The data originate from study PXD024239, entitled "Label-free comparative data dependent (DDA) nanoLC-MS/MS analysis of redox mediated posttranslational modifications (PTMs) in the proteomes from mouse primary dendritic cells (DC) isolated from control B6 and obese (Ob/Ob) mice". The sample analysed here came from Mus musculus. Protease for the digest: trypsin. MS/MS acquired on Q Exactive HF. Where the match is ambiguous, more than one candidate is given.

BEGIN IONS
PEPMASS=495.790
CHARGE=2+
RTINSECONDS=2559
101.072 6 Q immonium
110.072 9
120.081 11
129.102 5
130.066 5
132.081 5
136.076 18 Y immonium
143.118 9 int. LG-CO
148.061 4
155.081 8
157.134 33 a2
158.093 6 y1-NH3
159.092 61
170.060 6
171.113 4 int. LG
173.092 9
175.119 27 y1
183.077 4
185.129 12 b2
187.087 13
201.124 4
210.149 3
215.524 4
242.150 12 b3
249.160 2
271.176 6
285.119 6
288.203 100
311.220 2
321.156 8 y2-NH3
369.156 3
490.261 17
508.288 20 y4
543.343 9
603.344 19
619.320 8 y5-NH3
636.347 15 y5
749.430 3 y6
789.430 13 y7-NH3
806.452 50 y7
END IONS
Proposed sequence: ALGLQGIYR
Probability: 0.99
PTMs: none
Formula: C45H75N13O12
Backbone bonds with an ion: 5 of 8
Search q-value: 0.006